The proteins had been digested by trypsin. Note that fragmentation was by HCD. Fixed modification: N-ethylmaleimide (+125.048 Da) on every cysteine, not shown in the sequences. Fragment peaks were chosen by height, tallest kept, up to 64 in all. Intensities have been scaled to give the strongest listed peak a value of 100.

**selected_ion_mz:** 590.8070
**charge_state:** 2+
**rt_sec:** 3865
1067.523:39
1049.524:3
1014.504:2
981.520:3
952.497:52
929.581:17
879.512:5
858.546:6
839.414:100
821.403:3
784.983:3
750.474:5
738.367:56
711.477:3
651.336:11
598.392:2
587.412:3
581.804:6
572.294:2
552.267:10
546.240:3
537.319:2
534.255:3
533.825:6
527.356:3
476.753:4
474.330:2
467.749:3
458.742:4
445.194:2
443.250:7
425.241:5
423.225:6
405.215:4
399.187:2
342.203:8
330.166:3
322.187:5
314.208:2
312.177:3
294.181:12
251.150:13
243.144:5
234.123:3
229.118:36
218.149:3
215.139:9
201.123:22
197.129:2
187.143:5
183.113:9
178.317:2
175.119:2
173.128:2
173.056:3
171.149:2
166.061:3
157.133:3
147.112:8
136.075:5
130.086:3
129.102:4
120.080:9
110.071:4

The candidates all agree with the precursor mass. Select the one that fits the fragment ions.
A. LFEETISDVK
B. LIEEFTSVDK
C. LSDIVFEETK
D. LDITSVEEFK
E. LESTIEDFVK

D fits best. How many b and y ions does each candidate match? 2 for A, 2 for B, 3 for C, 13 for D and 3 for E.

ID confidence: 99%
Fragment assignments: 839.41 y7, 738.37 y6, 952.50 y8, 1067.52 y9, 229.12 b2, 201.12 a2, 294.18 y2, 651.34 y5, 552.27 y4, 120.08 immonium F, 215.14 internal-IT, 342.20 b3, 147.11 y1, 443.25 b4, 423.23 y3, 581.80 p-18(2+), 187.14 internal-IT-28, 425.24 b4-18, 476.75 y8(2+), 405.22 y3-18, 129.10 y1-18, 467.75 y8-18(2+), 821.40 y7-18, 330.17 internal-DIT, 534.26 y4-18, 130.09 y1-17, 314.21 a3, 445.19 internal-SVEE, 197.13 internal-IT-18